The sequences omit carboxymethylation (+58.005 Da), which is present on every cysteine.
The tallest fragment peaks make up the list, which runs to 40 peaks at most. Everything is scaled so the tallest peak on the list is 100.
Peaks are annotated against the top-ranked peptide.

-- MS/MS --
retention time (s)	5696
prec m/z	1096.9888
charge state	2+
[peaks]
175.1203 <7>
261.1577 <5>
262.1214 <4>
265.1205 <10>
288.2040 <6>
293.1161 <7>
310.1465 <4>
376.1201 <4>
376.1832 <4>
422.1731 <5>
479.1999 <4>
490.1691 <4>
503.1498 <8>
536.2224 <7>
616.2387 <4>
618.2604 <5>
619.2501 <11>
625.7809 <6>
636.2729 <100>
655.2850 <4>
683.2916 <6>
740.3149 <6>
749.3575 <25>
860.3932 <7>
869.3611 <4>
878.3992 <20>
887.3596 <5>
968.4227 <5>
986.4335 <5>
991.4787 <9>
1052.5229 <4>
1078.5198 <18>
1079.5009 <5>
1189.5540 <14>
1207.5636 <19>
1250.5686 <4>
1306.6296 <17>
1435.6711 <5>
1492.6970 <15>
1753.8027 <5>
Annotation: 261.1577 y2, 262.1214 internal FGG, 265.1205 a2, 293.1161 b2, 376.1201 internal PM[Dioxidation]D, 376.1832 y3, 422.1731 b3-18, 479.1999 b4-18, 536.2224 b5-18, 618.2604 y5-18, 619.2501 y5-17, 636.2729 y5, 683.2916 b6-18, 740.3149 b7-18, 749.3575 y6, 860.3932 y7-18, 869.3611 b8-18, 878.3992 y7, 887.3596 b8, 968.4227 b9-18, 986.4335 b9, 991.4787 y8, 1078.5198 y9, 1189.5540 y10-18, 1207.5636 y10, 1306.6296 y11, 1435.6711 y12, 1492.6970 y13, 1753.8027 y16
Assignment: EYFGGFGEVESIELPM[Dioxidation]DNK
ID confidence: 85%
Modified residues: dioxidation on M16
Molecular formula: C97H141N21O35S
Explained intensity: 86%
Bond coverage: 13 of 18
Neutral mass: 2191.963 Da
Residues the ladder does not order: E1-Y2, G4-F6, P15-M16, N18-K19

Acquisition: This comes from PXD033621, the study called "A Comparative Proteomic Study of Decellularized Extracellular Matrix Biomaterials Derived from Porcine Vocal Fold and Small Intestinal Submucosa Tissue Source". The material is from Sus scrofa. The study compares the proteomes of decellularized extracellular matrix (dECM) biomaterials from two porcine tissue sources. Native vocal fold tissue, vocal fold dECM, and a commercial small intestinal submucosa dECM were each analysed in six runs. Recorded for this sample: material: small intestinal submucosa; treatment: decellularized (commercial). The protease here was trypsin. Measurements were performed with Orbitrap Fusion as the instrument.